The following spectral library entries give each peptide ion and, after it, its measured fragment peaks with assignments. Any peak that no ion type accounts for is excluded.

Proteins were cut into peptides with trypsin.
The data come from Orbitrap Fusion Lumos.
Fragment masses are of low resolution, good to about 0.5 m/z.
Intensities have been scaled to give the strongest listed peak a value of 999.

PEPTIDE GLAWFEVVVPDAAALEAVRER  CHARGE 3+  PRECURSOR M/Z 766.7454
picco 936.3 int. 999 (y17(2+));
picco 862.7 int. 847 (y16(2+));
picco 748.7 int. 497 (y14(2+));
picco 798.2 int. 471 (y15(2+));
picco 649.6 int. 264 (y12(2+));
picco 699.1 int. 227 (y13(2+));
picco 1297.8 int. 215 (y12);
picco 1029.3 int. 205 (y18(2+));
picco 543.5 int. 194 (y10(2+));
picco 853.6 int. 100 (y16-18(2+));
picco 1280.8 int. 95 (y12-17);
picco 559.4 int. 85 (y4);
picco 159.1 int. 74 (imm. W);
picco 1085.7 int. 57 (y10);
picco 630.3 int. 56 (y5);
picco 428.3 int. 50 (b4);
picco 242.2 int. 47 (b3);
picco 575.3 int. 46 (b5);
picco 601.1 int. 40 (y11(2+));
picco 704.5 int. 37 (b6);
picco 872.5 int. 31 (y7)
Match confidence: 0.99

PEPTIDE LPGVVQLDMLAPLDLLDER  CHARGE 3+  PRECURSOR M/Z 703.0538
picco 970.6 int. 999 (y8);
picco 953.6 int. 553 (b9);
picco 822.6 int. 318 (b8);
picco 760.5 int. 309 (y6);
picco 486.0 int. 305 (y8(2+));
picco 873.6 int. 173 (y7);
picco 1041.6 int. 165 (y9);
picco 1066.7 int. 154 (b10);
picco 1137.7 int. 126 (b11);
picco 645.5 int. 121 (y5);
picco 304.4 int. 110 (y2);
picco 1024.6 int. 84 (y9-17);
picco 594.5 int. 66 (b6);
picco 532.4 int. 62 (y4);
picco 521.6 int. 42 (y9(2+));
picco 935.6 int. 39 (b9-18);
picco 183.3 int. 39 (a2);
picco 1154.7 int. 34 (y10);
picco 419.4 int. 33 (y3);
picco 805.6 int. 28 (b8-17);
picco 707.6 int. 26 (b7);
picco 466.5 int. 20 (b5)
Match confidence: 0.99

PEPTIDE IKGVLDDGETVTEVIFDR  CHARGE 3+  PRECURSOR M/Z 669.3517
picco 879.6 int. 999 (y7);
picco 649.6 int. 508 (y5);
picco 550.6 int. 479 (y4);
picco 778.5 int. 414 (y6);
picco 1028.6 int. 363 (b10);
picco 1010.6 int. 295 (b10-18);
picco 437.5 int. 220 (y3);
picco 927.6 int. 220 (b9);
picco 978.6 int. 195 (y8);
picco 1127.6 int. 180 (b11);
picco 1109.6 int. 146 (b11-18);
picco 1079.6 int. 123 (y9);
picco 1357.7 int. 103 (b13);
picco 741.6 int. 97 (b7);
picco 760.5 int. 86 (y6-18);
picco 909.6 int. 79 (b9-18);
picco 663.7 int. 79 (p-18(3+));
picco 1210.7 int. 77 (b12-18);
picco 626.6 int. 76 (b6);
picco 511.5 int. 73 (b5);
picco 633.3 int. 70 (y11(2+));
picco 605.9 int. 69 (b12-18(2+));
picco 861.6 int. 67 (y7-18);
picco 624.4 int. 67 (y11-18(2+))
Match confidence: 0.99